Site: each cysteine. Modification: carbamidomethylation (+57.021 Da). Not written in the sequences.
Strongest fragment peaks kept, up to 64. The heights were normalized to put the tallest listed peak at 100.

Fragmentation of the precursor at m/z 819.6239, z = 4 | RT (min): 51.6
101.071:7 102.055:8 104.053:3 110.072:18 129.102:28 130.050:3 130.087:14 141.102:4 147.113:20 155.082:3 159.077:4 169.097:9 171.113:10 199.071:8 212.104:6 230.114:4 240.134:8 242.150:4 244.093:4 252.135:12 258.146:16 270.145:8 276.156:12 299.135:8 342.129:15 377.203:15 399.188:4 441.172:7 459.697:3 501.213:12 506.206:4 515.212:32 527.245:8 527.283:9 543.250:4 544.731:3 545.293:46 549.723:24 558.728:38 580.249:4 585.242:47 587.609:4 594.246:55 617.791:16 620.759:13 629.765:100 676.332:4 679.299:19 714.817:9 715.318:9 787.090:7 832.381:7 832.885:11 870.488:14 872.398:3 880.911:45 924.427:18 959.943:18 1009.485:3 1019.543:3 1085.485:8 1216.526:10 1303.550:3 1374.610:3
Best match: (+42.01)-SSSHSRCGQSAAVASPGGSIDSRDAEMPATEK
Reliability: secure, 99%
Mods: acetylation on the N-terminus
Molecular formula: C129H211N43O53S2
Error: +2.6 ppm
Intensity explained: 88%
Backbone bonds with an ion: 16 of 31
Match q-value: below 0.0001
Measured neutral mass: 3274.466 Da
Stretches of unproven order: S2-H4, S5-Q9, G17-D21, S22-E26, P28-A29
Fragment matches: 101.071: imm. Q | 102.055: a1 | 104.053: imm. M | 110.072: imm. H | 129.102: y1-H2O | 130.050: b1 | 130.087: y1-NH3 | 141.102: internal-PA-CO | 147.113: y1 | 155.082: internal-PG | 159.077: internal-SA | 169.097: internal-PA | 171.113: internal-AV | 199.071: b2-H2O | 212.104: internal-PGG | 230.114: internal-SAA | 242.150: internal-AAV | 252.135: internal-PAT-H2O | 258.146: y2-H2O | 270.145: internal-PAT | 276.156: y2 | 299.135: internal-SPGG | 377.203: y3 | 399.188: internal-PATE | 441.172: b4 | 506.206: b9-H2O(2+) | 515.212: b9(2+) | 527.245: internal-PGGSID | 527.283: y5-H2O | 545.293: y5 | 549.723: b10-H2O(2+) | 558.728: b10(2+) | 585.242: b11-H2O(2+) | 587.609: y17(3+) | 594.246: b11(2+) | 617.791: y11(2+) | 620.759: b12-H2O(2+) | 629.765: b12(2+) | 676.332: y6 | 679.299: b13(2+) | 714.817: b14(2+) | 715.318: b14(2+)+i | 832.381: y16(2+) | 832.885: y16(2+)+i | 872.398: y17-NH3(2+) | 880.911: y17(2+) | 924.427: y18(2+) | 959.943: y19(2+) | 1009.485: y20(2+)

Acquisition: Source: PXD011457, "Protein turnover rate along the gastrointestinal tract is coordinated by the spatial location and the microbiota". Biological source: Mus musculus. Conditions of this sample: fraction: SAX fraction pH 11. The digesting enzyme was trypsin. Fragmentation: HCD.